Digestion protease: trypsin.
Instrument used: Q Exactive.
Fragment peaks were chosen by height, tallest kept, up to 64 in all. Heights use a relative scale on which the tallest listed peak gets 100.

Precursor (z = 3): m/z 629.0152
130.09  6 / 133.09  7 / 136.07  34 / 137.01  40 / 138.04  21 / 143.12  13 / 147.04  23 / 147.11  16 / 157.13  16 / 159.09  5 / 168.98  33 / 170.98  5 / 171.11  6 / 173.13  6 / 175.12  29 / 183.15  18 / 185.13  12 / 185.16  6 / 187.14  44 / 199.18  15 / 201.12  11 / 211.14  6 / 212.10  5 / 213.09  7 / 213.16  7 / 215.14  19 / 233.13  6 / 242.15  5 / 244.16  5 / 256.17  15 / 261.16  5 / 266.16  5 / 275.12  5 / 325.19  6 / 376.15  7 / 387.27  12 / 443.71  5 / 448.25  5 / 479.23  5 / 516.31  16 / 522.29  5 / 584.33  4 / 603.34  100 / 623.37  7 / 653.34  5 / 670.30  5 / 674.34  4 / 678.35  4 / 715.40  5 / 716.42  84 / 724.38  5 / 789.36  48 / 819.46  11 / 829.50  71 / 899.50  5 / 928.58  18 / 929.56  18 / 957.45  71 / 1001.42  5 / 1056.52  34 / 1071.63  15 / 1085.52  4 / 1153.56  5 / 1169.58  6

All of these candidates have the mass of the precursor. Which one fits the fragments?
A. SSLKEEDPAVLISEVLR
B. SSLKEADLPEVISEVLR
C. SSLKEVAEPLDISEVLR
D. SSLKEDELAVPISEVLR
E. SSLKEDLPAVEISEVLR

The answer is A.

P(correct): 99%
Annotated peaks:
* 143.12 = internal AV-CO
* 171.11 = internal AV
* 173.13 = internal SL-CO
* 175.12 = y1
* 185.16 = internal VL-CO
* 201.12 = internal SL
* 213.09 = internal DP
* 213.16 = internal VL
* 387.27 = y3
* 443.71 = b8++
* 479.23 = b9++
* 516.31 = y4
* 603.34 = y5
* 674.34 = b6
* 716.42 = y6
* 789.36 = b7
* 829.50 = y7
* 899.50 = y16++
* 928.58 = y8
* 957.45 = b9
* 1056.52 = b10